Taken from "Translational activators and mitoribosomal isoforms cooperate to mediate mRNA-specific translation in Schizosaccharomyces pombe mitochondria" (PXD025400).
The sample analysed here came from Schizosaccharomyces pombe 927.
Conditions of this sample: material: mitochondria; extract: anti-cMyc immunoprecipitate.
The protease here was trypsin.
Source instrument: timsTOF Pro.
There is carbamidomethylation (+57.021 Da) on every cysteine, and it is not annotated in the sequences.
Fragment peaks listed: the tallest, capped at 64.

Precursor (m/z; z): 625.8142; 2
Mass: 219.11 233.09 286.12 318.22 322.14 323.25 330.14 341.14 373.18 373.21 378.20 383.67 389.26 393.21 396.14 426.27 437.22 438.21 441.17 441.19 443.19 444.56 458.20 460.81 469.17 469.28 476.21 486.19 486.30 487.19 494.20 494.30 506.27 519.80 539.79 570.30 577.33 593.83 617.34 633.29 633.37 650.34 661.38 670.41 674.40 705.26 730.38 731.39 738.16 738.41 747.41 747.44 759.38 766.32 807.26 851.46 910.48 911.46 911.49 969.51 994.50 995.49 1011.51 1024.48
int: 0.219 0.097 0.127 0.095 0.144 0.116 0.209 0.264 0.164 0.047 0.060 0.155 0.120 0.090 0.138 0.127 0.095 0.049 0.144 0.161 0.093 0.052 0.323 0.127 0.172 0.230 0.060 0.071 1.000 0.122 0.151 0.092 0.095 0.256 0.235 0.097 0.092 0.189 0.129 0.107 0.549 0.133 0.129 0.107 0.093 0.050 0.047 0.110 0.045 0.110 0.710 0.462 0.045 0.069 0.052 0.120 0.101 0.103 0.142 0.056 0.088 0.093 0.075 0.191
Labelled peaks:
ion	m/z
y3	389.26
y4	486.30
y5	633.37
y6	747.41
y7	910.48
y8	1011.51
y8++	506.27
y9++	570.30
b3	341.14
y4-NH3	469.28
y6-NH3	730.38
y8-NH3	994.50
b4-H2O	486.19
y8-NH3 iso1	995.49
Possible identities: {"[Gln->pyro-Glu]-QQTYNFPTIR": "firm"}
Molecular formula: C57H83N15O17
Monoisotopic mass: 1249.6091 Da
Precursor mass error: +3.8 ppm
Source protein: Mitochondrial ornithine transporter 1 (ort1, O59674)
Taxon: Schizosaccharomyces pombe
Observed mass: 1249.614 Da
Residues whose order the peaks leave open: T8-R10